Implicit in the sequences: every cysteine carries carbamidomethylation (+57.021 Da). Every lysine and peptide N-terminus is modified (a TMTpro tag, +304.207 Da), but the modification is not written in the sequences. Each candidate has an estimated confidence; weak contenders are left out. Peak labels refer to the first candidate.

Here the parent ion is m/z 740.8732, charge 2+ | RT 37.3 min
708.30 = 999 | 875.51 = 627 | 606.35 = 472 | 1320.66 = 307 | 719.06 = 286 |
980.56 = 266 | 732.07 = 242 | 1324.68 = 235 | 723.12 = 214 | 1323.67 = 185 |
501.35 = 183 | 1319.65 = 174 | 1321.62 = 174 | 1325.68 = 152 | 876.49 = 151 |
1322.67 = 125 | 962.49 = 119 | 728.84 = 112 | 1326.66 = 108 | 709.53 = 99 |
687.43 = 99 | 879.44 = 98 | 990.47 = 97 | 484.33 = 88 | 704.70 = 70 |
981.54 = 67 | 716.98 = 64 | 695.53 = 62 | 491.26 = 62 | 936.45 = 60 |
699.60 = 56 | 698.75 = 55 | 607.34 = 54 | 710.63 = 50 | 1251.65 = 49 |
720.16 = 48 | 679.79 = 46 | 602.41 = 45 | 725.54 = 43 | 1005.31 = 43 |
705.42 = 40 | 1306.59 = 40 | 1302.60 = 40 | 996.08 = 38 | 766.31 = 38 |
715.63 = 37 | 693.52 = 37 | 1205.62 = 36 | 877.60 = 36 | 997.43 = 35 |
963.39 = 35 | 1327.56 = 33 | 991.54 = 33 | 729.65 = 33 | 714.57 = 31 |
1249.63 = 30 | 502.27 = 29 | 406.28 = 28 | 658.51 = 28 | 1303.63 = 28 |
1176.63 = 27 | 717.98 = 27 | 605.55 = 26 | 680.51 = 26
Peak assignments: [(875.51, "y7"), (606.35, "b3"), (980.56, "b6"), (732.07, "precursor-18^2"), (501.35, "y4"), (876.49, "y7 M+1"), (962.49, "b6-18"), (879.44, "b5"), (990.47, "y8"), (484.33, "y4-17"), (981.54, "b6 M+1"), (491.26, "b2"), (607.34, "b3 M+1"), (602.41, "y5"), (1306.59, "b9"), (766.31, "b4"), (1205.62, "b8"), (963.39, "b6-18 M+1"), (991.54, "y8 M+1"), (502.27, "y4 M+1")]
ID: GEDCLTPQTR (near certain)
Elemental formula: C54[13C]7H102N16[15N]2O22S
Theoretical neutral mass: 1479.7312 Da
Precursor error: +0.4 ppm
Share of listed intensity explained: 38%
Backbone bonds with an ion: 7 of 9
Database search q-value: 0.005
Protein's organism: Rattus norvegicus
Order not shown by the fragments: G1-E2, P7-Q8

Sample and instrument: Source species: Rattus norvegicus. Trypsin digestion, TMTpro 16-plex labelling, high pH reversed-phase fractionation (20 fractions), optional TiO2/FeNTA phosphopeptide enrichment, nano-LC-MS/MS on Orbitrap Fusion Lumos. Sample details: material: neurointermediate lobe of pituitary; strain: Sprague Dawley; fraction: 12. The proteins underwent trypsin digestion. The instrument was Orbitrap Fusion Lumos, and the fragmentation method was CID. Low-resolution MS/MS; allow 0.5 m/z on fragment masses.